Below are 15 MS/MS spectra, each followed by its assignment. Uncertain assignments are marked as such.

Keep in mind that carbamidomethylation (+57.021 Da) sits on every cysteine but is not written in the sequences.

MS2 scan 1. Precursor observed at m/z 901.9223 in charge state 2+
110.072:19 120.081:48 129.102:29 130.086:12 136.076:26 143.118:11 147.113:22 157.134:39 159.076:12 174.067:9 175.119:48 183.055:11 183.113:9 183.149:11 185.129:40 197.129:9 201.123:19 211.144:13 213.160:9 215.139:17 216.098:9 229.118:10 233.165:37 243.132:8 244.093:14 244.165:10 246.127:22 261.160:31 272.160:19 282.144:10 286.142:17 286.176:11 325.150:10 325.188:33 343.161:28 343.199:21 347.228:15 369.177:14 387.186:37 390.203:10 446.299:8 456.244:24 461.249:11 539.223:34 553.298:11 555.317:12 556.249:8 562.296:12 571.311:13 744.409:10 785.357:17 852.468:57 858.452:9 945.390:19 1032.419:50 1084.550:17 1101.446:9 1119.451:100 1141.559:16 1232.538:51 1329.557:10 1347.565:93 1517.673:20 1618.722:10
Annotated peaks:
* 175.119 = y1 +R
* 556.249 = y3 +W[Dioxidation]Y
* 785.357 = y5 +TQ
* 945.390 = y6 +C
* 1032.419 = y7 +S
* 1119.451 = y8 +S
* 1232.538 = y9 +L
* 1347.565 = y10 +D
* 1517.673 = y12 +GI
* 1618.722 = y13 +T
* 185.129 = b2 +AL
* 286.176 = b3 +T
* 343.199 = b4 +G
* 571.311 = b6 +ID
* 858.452 = b9 +LSS
* 539.223 = y3-NH3
* 1101.446 = y8-H2O
* 1329.557 = y10-H2O
* 325.188 = b4-H2O
* 553.298 = b6-H2O
* 157.134 = a2
* 159.076 = int TG
* 183.113 = int LS-H2O
* 197.129 = int LT-H2O
* 201.123 = int LS
* 215.139 = int LT
* 229.118 = int ID
* 272.160 = int LTG
* 286.142 = int GID
* 387.186 = int TGID
* 136.076 = imm. Y
Candidate: ALTGIDLSSCTQW[Dioxidation]YR
Confidence: 90%
Calculated mass: 1801.8305 Da

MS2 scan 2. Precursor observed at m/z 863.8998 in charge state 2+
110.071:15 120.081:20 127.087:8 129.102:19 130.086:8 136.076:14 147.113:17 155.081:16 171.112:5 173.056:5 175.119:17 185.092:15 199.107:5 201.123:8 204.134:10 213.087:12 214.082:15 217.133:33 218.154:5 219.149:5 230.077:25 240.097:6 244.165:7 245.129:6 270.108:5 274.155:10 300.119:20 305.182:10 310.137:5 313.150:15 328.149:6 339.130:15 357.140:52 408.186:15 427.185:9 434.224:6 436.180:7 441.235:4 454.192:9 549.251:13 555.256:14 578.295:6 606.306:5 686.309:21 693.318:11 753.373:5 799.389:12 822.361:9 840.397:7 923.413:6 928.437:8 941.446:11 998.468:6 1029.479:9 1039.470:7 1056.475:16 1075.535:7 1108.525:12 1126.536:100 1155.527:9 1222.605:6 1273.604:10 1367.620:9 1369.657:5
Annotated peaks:
* 147.113 = y1 +K
* 204.134 = y2 +G
* 305.182 = y3 +T
* 434.224 = y4 +E
* 549.251 = y5 +D
* 686.309 = y6 +H
* 799.389 = y7 +L
* 928.437 = y8 +E
* 1029.479 = y9 +T
* 1126.536 = y10 +P
* 1273.604 = y11 +F
* 185.092 = b2 +[Formyl]-VG
* 300.119 = b3 +D
* 357.140 = b4 +G
* 454.192 = b5 +P
* 129.102 = y1-H2O
* 130.086 = y1-NH3
* 1108.525 = y10-H2O
* 555.256 = y10-NH3(2+)
* 339.130 = b4-H2O
* 436.180 = b5-H2O
* 127.087 = int GP-CO
* 155.081 = int GP
* 171.112 = int PT-CO
* 173.056 = int GD
* 199.107 = int PT
* 217.133 = int PF-CO
* 230.077 = int GDG
* 245.129 = int PF
* 270.108 = int DGP
* 310.137 = int PTE-H2O
* 328.149 = int PTE
* 441.235 = int PTEL
* 578.295 = int PTELH
* 693.318 = int PTELHD
* 110.071 = imm. H
* 120.081 = imm. F
Candidate: [Formyl]-VGDGPFPTELHDETGK
Confidence: 85%
Calculated mass: 1725.7846 Da
Organism: Spodoptera frugiperda

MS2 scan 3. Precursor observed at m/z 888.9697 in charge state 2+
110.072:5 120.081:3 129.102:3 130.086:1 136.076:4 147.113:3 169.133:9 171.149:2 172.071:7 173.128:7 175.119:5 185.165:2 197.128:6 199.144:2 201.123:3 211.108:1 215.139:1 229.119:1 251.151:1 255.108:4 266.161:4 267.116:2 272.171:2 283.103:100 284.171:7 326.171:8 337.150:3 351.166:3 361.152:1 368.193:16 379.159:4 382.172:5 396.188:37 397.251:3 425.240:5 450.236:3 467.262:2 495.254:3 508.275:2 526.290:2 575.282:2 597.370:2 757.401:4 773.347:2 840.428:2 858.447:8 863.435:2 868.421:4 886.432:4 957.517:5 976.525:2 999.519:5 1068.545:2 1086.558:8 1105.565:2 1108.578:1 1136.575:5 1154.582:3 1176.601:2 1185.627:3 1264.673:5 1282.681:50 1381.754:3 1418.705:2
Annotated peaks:
* 147.113 = y1 +K
* 284.171 = y2 +H
* 397.251 = y3 +I
* 597.370 = y5 +SL
* 757.401 = y6 +C
* 858.447 = y7 +T
* 957.517 = y8 +V
* 1086.558 = y9 +E
* 1185.627 = y10 +V
* 1282.681 = y11 +P
* 1381.754 = y12 +V
* 172.071 = b2 +NG
* 283.103 = b3 +Q[Ammonia-loss]
* 396.188 = b4 +I
* 495.254 = b5 +V
* 129.102 = y1-H2O
* 130.086 = y1-NH3
* 266.161 = y2-H2O
* 1068.545 = y9-H2O
* 1264.673 = y11-H2O
* 379.159 = b4-NH3
* 575.282 = b6-NH3
* 255.108 = a3
* 368.193 = a4
* 467.262 = a5
* 169.133 = int VP-CO
* 173.128 = int VT-CO
* 197.128 = int VP
* 201.123 = int VT
* 211.108 = int VE-H2O
* 229.119 = int VE
* 251.151 = int IH
* 326.171 = int PVE
* 361.152 = int VTC
* 425.240 = int VPVE
* 110.072 = imm. H
Candidate: NGQ[Ammonia-loss]IVPVEVTCSLIHK
Confidence: 65%
Also possible: N[Ammonia-loss]GQIVPVEVTCSLIHK, probability 10%

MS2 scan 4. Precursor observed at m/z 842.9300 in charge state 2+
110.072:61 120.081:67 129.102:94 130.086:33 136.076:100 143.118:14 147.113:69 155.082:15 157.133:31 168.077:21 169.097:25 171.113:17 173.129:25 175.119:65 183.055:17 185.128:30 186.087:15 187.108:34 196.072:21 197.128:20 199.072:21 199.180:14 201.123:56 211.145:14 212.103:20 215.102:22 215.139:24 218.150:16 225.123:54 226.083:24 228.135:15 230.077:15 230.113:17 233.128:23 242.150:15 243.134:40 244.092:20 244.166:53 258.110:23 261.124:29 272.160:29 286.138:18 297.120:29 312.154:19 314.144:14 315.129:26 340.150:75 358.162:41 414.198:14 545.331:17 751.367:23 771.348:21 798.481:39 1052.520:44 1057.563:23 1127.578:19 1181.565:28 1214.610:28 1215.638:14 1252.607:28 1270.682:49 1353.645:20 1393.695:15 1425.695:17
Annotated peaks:
* 147.113 = y1 +K
* 1057.563 = y10
* 215.102 = b2 +DV
* 286.138 = b3 +A
* 129.102 = y1-H2O
* 130.086 = y1-NH3
* 187.108 = a2
Candidate: DVAN[Deamidated]QVAALINAENNK
Confidence: 20%
Also possible: LEYADNVEKYKNAK, probability 5%

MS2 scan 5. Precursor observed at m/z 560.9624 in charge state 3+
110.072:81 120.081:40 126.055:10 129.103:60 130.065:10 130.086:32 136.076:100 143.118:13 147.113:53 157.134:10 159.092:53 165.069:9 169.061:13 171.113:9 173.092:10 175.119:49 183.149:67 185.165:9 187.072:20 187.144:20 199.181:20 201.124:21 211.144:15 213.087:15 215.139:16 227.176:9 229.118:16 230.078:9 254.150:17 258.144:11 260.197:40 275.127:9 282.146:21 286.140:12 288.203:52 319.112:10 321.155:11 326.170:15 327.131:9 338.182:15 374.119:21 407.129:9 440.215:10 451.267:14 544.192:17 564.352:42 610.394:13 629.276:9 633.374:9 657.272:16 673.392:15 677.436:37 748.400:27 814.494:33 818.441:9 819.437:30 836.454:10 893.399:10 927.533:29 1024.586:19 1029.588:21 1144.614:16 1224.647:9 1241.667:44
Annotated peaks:
* 175.119 = y1 +R
* 338.182 = y2 +Y
* 451.267 = y3 +I
* 564.352 = y4 +L
* 677.436 = y5 +I
* 814.494 = y6 +H
* 1029.588 = y8 +NT
* 1144.614 = y9 +D
* 1241.667 = y10 +P
* 211.144 = b2 +PL
* 326.170 = b3 +D
* 440.215 = b4 +N
* 321.155 = y2-NH3
* 1224.647 = y10-NH3
* 183.149 = a2
* 327.131 = int DNP
* 110.072 = imm. H
* 136.076 = imm. Y
Candidate: PLDNPDNTHILIYR
Confidence: 99%
Calculated mass: 1679.8631 Da

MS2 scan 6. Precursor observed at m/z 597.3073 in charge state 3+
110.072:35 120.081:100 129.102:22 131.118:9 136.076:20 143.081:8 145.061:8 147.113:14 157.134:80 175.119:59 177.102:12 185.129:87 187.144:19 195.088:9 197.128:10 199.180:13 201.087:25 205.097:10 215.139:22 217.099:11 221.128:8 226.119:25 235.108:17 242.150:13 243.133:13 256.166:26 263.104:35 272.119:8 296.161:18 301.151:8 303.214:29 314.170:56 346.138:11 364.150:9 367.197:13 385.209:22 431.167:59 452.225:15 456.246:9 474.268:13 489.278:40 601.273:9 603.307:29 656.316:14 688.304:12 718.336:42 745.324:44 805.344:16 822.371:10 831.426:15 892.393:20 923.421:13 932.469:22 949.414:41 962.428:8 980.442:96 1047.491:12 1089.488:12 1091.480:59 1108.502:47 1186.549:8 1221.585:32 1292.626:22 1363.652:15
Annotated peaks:
* 175.119 = y1 +R
* 303.214 = y2 +K
* 489.278 = y4 +GE
* 822.371 = y6 +W[Dioxidation]D
* 923.421 = y7 +T
* 980.442 = y8 +G
* 1108.502 = y9 +Q
* 1221.585 = y10 +L
* 1292.626 = y11 +A
* 1363.652 = y12 +A
* 185.129 = b2 +IA
* 314.170 = b3 +E
* 805.344 = y6-NH3
* 962.428 = y8-H2O
* 1091.480 = y9-NH3
* 296.161 = b3-H2O
* 157.134 = a2
* 143.081 = int AA
* 201.087 = int AE
* 215.139 = int EL-CO
* 242.150 = int LQ
* 243.133 = int EL
* 256.166 = int LAA
* 385.209 = int AELA
Candidate: IAELAALQGTW[Dioxidation]DGEKR
Confidence: 90%
Calculated mass: 1788.9006 Da

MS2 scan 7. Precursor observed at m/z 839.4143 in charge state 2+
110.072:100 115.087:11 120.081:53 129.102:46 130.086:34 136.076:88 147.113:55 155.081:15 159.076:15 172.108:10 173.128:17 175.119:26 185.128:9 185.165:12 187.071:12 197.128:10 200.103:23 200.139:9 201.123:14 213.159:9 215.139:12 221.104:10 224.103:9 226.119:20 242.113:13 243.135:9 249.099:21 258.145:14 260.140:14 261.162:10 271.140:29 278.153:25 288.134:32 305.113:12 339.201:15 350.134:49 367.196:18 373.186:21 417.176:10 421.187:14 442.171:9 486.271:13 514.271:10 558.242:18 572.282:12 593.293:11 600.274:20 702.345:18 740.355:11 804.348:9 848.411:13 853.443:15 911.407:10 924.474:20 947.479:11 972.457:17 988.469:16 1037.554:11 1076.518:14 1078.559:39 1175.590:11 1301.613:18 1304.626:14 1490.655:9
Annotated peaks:
* 147.113 = y1 +K
* 278.153 = y2 +M
* 593.293 = y5 +TDV
* 853.443 = y7 +FI
* 1078.559 = y9 +PQ
* 187.071 = b2 +DA
* 350.134 = b3 +Y
* 600.274 = b5 +IH
* 972.457 = b8 +PQF
* 1301.613 = b11 +ITD
* 129.102 = y1-H2O
* 130.086 = y1-NH3
* 260.140 = y2-H2O
* 159.076 = a2
* 572.282 = a5
* 197.128 = int IT-H2O
* 215.139 = int IT
* 226.119 = int PQ
* 373.186 = int PQF
* 486.271 = int PQFI
* 702.345 = int PQFITD
* 110.072 = imm. H
* 120.081 = imm. F
* 136.076 = imm. Y
Candidate: DAYIHPQFITDVMK
Confidence: 85%
Calculated mass: 1676.8232 Da

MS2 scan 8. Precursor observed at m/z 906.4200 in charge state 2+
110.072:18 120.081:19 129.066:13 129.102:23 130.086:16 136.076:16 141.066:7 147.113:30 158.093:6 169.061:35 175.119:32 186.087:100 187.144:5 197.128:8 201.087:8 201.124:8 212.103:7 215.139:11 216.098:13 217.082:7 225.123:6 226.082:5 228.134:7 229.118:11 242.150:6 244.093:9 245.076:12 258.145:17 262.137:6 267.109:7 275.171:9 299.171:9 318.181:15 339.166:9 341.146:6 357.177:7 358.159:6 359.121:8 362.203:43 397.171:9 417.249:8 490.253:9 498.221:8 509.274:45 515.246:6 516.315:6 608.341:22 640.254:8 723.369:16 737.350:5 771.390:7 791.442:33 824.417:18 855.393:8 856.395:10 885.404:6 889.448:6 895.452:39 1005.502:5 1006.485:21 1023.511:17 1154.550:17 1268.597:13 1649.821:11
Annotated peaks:
* 147.113 = y1 +K
* 275.171 = y2 +Q
* 362.203 = y3 +S
* 509.274 = y4 +F
* 608.341 = y5 +V
* 723.369 = y6 +D
* 824.417 = y7 +T
* 895.452 = y8 +A
* 1023.511 = y9 +Q
* 1154.550 = y10 +M
* 1268.597 = y11 +N
* 186.087 = b2 +GQ
* 299.171 = b3 +L
* 129.102 = y1-H2O
* 130.086 = y1-NH3
* 258.145 = y2-NH3
* 1005.502 = y9-H2O
* 1006.485 = y9-NH3
* 169.061 = b2-NH3
* 397.171 = b4-NH3
* 640.254 = b6-NH3
* 158.093 = a2
* 201.124 = int LD-CO
* 216.098 = int SQ
* 217.082 = int TD
* 226.082 = int EN-H2O
* 229.118 = int LD
* 242.150 = int QL
* 244.093 = int EN
* 245.076 = int DE
* 357.177 = int QLD
* 358.159 = int LDE
* 359.121 = int DEN
* 120.081 = imm. F
Candidate: GQLDENMQATDVFSQK as its M+1 isotope
Confidence: 99%
Calculated mass: 1809.8203 Da

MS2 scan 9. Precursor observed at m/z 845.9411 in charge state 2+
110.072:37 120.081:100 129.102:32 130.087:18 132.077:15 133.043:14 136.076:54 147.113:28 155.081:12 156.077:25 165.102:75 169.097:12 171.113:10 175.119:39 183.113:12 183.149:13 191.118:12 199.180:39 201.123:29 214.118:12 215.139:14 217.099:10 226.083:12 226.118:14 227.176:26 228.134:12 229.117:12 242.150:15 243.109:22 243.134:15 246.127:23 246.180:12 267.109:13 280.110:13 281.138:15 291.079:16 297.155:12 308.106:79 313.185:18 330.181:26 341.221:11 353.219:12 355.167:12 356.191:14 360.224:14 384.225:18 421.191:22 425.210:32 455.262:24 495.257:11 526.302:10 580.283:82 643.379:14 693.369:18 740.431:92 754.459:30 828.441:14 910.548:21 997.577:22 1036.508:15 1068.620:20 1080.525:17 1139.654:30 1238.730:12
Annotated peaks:
* 156.077 = y1 +H
* 580.283 = y6
* 693.369 = y7 +L
* 1036.508 = y10 +DLD
* 227.176 = b2 +LL
* 341.221 = b3 +N
* 267.109 = y2-NH3
* 199.180 = a2
* 110.072 = imm. H
Candidate: LLNQSVDLDLPGAAQH
Confidence: 85%
Calculated mass: 1689.8686 Da

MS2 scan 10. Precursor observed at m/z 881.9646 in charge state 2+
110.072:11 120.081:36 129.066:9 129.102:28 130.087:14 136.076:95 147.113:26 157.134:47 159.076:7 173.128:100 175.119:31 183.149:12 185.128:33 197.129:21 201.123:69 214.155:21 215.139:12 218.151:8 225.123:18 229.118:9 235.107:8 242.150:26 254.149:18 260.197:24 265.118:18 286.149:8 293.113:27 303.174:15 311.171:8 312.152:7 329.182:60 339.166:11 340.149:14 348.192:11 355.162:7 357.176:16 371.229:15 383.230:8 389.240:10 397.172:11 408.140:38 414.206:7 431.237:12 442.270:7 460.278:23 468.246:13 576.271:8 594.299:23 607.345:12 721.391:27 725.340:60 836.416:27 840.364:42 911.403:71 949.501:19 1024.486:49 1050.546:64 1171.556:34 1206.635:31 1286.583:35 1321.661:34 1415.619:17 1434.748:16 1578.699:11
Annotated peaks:
* 147.113 = y1 +K
* 260.197 = y2 +L
* 389.240 = y3 +E
* 460.278 = y4 +A
* 607.345 = y5 +F
* 721.391 = y6 +N
* 836.416 = y7 +D
* 949.501 = y8 +L
* 1050.546 = y9 +T
* 1206.635 = y11 +GV
* 1321.661 = y12 +D
* 1434.748 = y13 +L
* 201.123 = b2 +SL
* 329.182 = b3 +Q
* 442.270 = b4 +L
* 129.102 = y1-H2O
* 130.087 = y1-NH3
* 371.229 = y3-H2O
* 311.171 = b3-H2O
* 312.152 = b3-NH3
* 173.128 = a2
* 357.176 = int QLD
* 120.081 = imm. F
Candidate: SLQLDGVTLDNFAELK
Confidence: 99%
Calculated mass: 1761.9149 Da

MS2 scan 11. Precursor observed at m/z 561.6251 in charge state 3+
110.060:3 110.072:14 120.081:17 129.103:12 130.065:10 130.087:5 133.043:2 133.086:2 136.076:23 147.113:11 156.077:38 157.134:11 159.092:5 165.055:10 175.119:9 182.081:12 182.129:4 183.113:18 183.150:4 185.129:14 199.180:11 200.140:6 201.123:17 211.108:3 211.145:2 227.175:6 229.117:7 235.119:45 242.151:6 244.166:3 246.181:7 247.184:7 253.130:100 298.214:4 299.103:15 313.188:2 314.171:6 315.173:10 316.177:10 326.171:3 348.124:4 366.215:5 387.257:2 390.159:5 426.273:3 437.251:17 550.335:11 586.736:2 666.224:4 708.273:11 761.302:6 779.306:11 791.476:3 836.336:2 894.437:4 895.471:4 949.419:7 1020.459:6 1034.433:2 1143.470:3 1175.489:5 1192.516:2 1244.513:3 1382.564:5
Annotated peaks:
* 156.077 = y1 +H
* 253.130 = y2 +P
* 366.215 = y3 +L
* 437.251 = y4 +A
* 550.335 = y5 +L
* 791.476 = y8 +GAL
* 185.129 = b2 +IA
* 708.273 = b6
* 779.306 = b7 +A
* 949.419 = b9 +LG
* 1020.459 = b10 +A
* 235.119 = y2-H2O
* 761.302 = b7-H2O
* 157.134 = a2
* 244.166 = a3
* 183.150 = int LP-CO
* 199.180 = int LL-CO
* 211.145 = int LP
* 227.175 = int LL
* 242.151 = int ALG
* 298.214 = int ALL
* 313.188 = int ALGA
* 314.171 = int EAL
* 348.124 = int M[Oxidation]EA
* 110.072 = imm. H
* 133.043 = imm. C(cam)
Candidate: IASCM[Oxidation]EALGALLALPH
Confidence: 99%
Calculated mass: 1681.8531 Da

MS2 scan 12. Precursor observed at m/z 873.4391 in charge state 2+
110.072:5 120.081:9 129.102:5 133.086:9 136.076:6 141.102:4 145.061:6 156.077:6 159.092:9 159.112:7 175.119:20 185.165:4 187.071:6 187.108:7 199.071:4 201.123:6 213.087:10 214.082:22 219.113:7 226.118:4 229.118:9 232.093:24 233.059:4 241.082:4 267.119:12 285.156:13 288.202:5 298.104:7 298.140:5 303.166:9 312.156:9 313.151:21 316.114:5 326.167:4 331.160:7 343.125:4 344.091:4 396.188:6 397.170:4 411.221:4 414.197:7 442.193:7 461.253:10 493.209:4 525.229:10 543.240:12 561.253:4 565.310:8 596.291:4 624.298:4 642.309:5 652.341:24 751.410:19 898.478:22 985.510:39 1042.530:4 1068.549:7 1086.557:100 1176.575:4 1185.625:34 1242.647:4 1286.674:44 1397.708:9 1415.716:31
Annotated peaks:
* 175.119 = y1 +R
* 288.202 = y2 +L
* 565.310 = y4 +SW[Trp->Kynurenin]
* 652.341 = y5 +S
* 751.410 = y6 +V
* 898.478 = y7 +F
* 985.510 = y8 +S
* 1086.557 = y9 +T
* 1185.625 = y10 +V
* 1286.674 = y11 +T
* 1415.716 = y12 +E
* 145.061 = b2 +SG
* 232.093 = b3 +S
* 331.160 = b4 +V
* 561.253 = b6 +ET
* 461.253 = y3-NH3
* 1068.549 = y9-H2O
* 1397.708 = y12-H2O
* 214.082 = b3-H2O
* 313.151 = b4-H2O
* 442.193 = b5-H2O
* 543.240 = b6-H2O
* 642.309 = b7-H2O
* 303.166 = a4
* 159.112 = int SV-CO
* 187.108 = int SV
* 201.123 = int TV
* 229.118 = int VE
* 120.081 = imm. F
* 159.092 = imm. W
Candidate: SGSVETVTSFVSSW[Trp->Kynurenin]LR
Confidence: 90%
Calculated mass: 1744.8632 Da

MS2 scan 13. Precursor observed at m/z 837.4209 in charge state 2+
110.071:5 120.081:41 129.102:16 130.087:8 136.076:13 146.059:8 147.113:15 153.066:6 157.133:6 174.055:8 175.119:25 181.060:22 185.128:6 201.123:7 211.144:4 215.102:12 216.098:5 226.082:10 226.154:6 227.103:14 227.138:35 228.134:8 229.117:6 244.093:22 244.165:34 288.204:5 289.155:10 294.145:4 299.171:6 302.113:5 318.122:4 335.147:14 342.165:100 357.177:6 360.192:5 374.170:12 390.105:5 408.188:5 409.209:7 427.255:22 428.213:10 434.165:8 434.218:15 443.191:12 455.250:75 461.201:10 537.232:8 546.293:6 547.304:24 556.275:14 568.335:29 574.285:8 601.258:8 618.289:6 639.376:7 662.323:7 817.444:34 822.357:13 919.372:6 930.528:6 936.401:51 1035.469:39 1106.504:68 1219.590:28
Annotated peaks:
* 175.119 = y1 +R
* 335.147 = y2 +C
* 434.218 = y3 +V
* 547.304 = y4 +I
* 662.323 = y5 +D
* 822.357 = y6 +C
* 936.401 = y7 +N
* 1035.469 = y8 +V
* 1106.504 = y9 +A
* 1219.590 = y10 +L
* 227.138 = b2 +[Formyl]-VV
* 342.165 = b3 +D
* 455.250 = b4 +L
* 568.335 = b5 +L
* 639.376 = b6 +A
* 318.122 = y2-NH3
* 919.372 = y7-NH3
* 427.255 = a4
* 157.133 = int LA-CO
* 185.128 = int LA
* 201.123 = int DL-CO
* 215.102 = int VD
* 229.117 = int DL
* 390.105 = int NCD
Candidate: [Formyl]-VVDLLAVNCDIVCR
Confidence: 85%
Calculated mass: 1672.8277 Da
Organism: Spodoptera frugiperda

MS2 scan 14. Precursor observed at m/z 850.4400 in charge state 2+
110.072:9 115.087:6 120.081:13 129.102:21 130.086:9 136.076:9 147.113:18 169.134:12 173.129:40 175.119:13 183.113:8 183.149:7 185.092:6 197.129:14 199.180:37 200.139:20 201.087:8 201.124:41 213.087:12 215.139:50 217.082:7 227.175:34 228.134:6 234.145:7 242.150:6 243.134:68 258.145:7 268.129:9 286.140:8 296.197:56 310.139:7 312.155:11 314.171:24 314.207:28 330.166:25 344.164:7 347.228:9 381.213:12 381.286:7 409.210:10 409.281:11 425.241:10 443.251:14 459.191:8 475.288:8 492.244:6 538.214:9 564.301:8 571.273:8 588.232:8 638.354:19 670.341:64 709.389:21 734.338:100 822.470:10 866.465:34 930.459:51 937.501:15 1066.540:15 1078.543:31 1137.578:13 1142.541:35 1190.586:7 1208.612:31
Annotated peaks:
* 147.113 = y1 +K
* 538.214 = y4 +M[Oxidation]DE
* 734.338 = y6 +PV
* 930.459 = y8 +PV
* 1142.541 = y10 +PD
* 227.175 = b2 +LL
* 314.207 = b3 +S
* 129.102 = y1-H2O
* 130.086 = y1-NH3
* 258.145 = y2-H2O
* 670.341 = y6-CH4SO
* 866.465 = y8-CH4SO
* 1078.543 = y10-CH4SO
* 296.197 = b3-H2O
* 409.281 = b4-H2O
* 199.180 = a2
* 310.139 = int PDP
* 312.155 = int DPV
* 330.166 = int SIE
* 344.164 = int PVM[Oxidation]
* 409.210 = int PDPV
* 443.251 = int LSIE
* 459.191 = int PVM[Oxidation]D
* 588.232 = int PVM[Oxidation]DE
Candidate: LLSIEPDPVPVM[Oxidation]DEK as its M+2 isotope
Confidence: 98%
Calculated mass: 1696.8593 Da

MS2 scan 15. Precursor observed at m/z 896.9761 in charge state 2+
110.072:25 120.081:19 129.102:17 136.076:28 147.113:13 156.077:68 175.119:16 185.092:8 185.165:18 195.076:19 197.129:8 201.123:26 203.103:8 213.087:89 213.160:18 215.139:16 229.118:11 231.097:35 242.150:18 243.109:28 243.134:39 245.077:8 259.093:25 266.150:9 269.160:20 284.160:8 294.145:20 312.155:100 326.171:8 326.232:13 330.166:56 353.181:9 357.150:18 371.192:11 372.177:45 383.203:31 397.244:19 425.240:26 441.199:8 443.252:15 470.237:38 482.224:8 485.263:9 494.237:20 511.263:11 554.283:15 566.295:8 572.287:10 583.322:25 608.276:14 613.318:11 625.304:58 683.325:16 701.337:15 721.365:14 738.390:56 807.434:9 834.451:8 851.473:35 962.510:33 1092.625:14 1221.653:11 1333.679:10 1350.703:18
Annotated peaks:
* 156.077 = y1 +H
* 269.160 = y2 +L
* 383.203 = y3 +N
* 511.263 = y4 +Q
* 625.304 = y5 +N
* 738.390 = y6 +L
* 851.473 = y7 +I
* 1092.625 = y9 +LQ
* 1221.653 = y10 +E
* 1350.703 = y11 +E
* 231.097 = b2 +ET
* 330.166 = b3 +V
* 443.252 = b4 +I
* 572.287 = b5 +E
* 701.337 = b6 +E
* 494.237 = y4-NH3
* 608.276 = y5-NH3
* 721.365 = y6-NH3
* 834.451 = y7-NH3
* 962.510 = y8-NH3
* 1333.679 = y11-NH3
* 213.087 = b2-H2O
* 312.155 = b3-H2O
* 425.240 = b4-H2O
* 554.283 = b5-H2O
* 683.325 = b6-H2O
* 203.103 = a2
* 185.165 = int VI-CO
* 201.123 = int TV
* 213.160 = int VI
* 215.139 = int IE-CO
* 242.150 = int LQ
* 243.109 = int NQ
* 243.134 = int IE
* 259.093 = int EE
* 353.181 = int ELQ-H2O
* 357.150 = int NQN
* 371.192 = int ELQ
* 372.177 = int IEE
* 470.237 = int LNQN
* 485.263 = int IEEL
* 110.072 = imm. H
Candidate: ETVIEELQILNQNLH
Confidence: 99%
Calculated mass: 1791.9367 Da

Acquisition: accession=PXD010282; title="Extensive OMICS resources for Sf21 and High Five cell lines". Species in the dataset: Spodoptera frugiperda and Trichoplusia ni. The proteins were cleaved with trypsin. Charge deconvolution was applied to those fragments whose charge was readable.